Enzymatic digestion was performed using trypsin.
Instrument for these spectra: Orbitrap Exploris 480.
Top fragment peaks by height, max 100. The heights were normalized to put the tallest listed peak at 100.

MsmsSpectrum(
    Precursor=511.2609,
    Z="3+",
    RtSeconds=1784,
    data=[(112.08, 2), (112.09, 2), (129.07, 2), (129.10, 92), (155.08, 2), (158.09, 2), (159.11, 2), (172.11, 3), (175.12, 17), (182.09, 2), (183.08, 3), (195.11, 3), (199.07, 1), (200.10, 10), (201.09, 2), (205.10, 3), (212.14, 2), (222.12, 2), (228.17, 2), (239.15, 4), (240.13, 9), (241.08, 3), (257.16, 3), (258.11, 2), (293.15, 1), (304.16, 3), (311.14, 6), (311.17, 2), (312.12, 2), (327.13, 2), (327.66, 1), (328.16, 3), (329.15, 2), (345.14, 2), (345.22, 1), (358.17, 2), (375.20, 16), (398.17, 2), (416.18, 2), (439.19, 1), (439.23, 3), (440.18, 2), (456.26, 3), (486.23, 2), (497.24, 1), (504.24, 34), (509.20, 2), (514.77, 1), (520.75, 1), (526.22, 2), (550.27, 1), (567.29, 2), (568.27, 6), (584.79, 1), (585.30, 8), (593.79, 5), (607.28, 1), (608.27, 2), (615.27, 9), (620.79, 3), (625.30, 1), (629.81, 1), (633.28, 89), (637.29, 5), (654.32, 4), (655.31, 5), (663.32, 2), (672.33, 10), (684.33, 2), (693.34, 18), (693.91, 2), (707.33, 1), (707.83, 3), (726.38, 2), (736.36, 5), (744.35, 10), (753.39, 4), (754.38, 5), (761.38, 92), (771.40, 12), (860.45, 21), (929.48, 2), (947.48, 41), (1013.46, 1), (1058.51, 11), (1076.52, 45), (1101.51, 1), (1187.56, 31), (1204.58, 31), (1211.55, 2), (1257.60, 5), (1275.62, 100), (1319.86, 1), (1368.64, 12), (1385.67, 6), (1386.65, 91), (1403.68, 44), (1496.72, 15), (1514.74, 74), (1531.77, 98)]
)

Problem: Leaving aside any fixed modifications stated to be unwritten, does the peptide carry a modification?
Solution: The answer is no.

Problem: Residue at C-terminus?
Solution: Arginine, written R.

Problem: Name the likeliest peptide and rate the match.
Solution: KQAQESVKEEAER (prob. 99%)

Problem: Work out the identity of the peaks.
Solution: y11 (1275.62), parent (1531.77), y6 (761.38), y12-NH3 (1386.65), y5 (633.28), y9 (1076.52), y12 (1403.68), y8 (947.48), y4 (504.24), y10 (1204.58), y10-NH3 (1187.56), y7 (860.45), y12-H2O++ (693.34), y1 (175.12), y3 (375.20), b7 (771.40), y9-H2O (1058.51), y6-NH3 (744.35), internal QA (200.10), b6 (672.33), y5-H2O (615.27), b2-NH3 (240.13), b5 (585.30), internal AQE-H2O (311.14), y12-H2O (1385.67), b5-NH3 (568.27), b6-NH3 (655.31), b7-NH3 (754.38), y10-H2O++ (593.79), y11-H2O (1257.60), b6-H2O (654.32), b2-H2O (239.15), b7-H2O (753.39), internal EA-H2O (183.08), y2 (304.16), b4-NH3 (439.23), b2 (257.16), internal QA-CO (172.11), b4 (456.26), internal QAQ (328.16), y1-NH3 (158.09), internal AQES (416.18), internal AQE (329.15), y4-H2O (486.23), internal QE (258.11), internal EA (201.09), b3-NH3 (311.17), imm. R-NH3 (112.09), b5-H2O (567.29), internal QES-H2O (327.13), internal QES (345.14), y8-H2O (929.48), y3-NH3 (358.17), internal VK (228.17), b6-H2O++ (327.66), b5++ (293.15), b9++ (514.77)